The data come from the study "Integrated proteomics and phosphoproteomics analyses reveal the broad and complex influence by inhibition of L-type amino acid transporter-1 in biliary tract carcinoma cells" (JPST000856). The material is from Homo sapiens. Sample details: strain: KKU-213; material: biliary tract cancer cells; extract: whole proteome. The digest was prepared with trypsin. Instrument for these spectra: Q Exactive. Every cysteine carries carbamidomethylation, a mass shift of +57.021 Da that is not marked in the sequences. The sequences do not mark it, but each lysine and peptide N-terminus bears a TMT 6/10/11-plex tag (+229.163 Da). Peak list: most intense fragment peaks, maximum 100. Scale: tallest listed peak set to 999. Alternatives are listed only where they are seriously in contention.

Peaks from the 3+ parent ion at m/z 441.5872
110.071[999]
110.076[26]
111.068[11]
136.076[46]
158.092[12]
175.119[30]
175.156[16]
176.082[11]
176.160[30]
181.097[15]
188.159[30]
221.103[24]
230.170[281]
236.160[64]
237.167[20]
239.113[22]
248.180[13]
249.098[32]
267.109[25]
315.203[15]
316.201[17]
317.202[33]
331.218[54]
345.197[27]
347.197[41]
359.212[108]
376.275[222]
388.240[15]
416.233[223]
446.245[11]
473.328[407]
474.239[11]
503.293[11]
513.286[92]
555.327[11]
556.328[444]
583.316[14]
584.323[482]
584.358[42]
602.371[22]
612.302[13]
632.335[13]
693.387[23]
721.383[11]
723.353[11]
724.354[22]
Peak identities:
y1: 376.275
y2: 473.328
y2²⁺: 237.167
y3: 602.371
b1: 359.212
b2: 416.233
b3: 513.286
b4: 584.323
b5: 721.383
b7²⁺: 474.239
y3-H2O: 584.358
a1: 331.218
a2: 388.240
a4: 556.328
a5: 693.387
internal-HE-CO: 239.113
internal-HE-H2O: 249.098
internal-HE: 267.109
Imm-H: 110.071
cleaved tag: 230.170
First choice: EGPAHEPK (high)
Modifications: only the fixed ones; Elemental formula: C53[13C]8H97N13[15N]2O17; Matched intensity: 86%; Bonds covered: 7 of 7; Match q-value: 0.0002; Protein match: Double-stranded RNA-specific adenosine deaminase (ADAR, P55265); Protein positions: 638-645